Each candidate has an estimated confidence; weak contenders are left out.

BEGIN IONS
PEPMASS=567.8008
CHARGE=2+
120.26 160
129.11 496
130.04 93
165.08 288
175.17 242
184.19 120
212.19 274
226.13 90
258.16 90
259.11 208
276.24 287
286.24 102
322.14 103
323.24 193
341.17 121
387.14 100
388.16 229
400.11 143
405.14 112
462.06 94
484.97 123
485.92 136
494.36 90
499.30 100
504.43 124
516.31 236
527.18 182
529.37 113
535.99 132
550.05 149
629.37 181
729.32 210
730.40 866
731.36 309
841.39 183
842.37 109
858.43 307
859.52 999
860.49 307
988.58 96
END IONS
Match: M(+15.99)KETLQNVR [99%]
Chemical formula: C46H83N15O16S; Calculated monoisotopic mass: 1133.5863 Da; Error: +0.7 ppm; Matched intensity: 54%; Bonds covered: 6 of 8; Protein match: Spartin (Spart, Q8R1X6); Measured neutral mass: 1133.587 Da
Annotation: 175.17 is y1 | 258.16 is b2-18 | 259.11 is b2-17 | 276.24 is b2 | 387.14 is b3-18 | 388.16 is b3-17 or y3 | 405.14 is b3 | 494.36 is y8^2 | 499.30 is y4-17 | 516.31 is y4 | 629.37 is y5 | 729.32 is b6-18 | 730.40 is y6 | 731.36 is y6+i | 859.52 is y7 | 860.49 is y7+i

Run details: The specimen is from Mus musculus. Conditions of this sample: material: spinal cord lysate; extract: SDS-PAGE gel slice, in-gel trypsin digest. Spectrometer: Orbitrap Fusion Lumos. The fragment scans are low resolution (about ±0.5 m/z).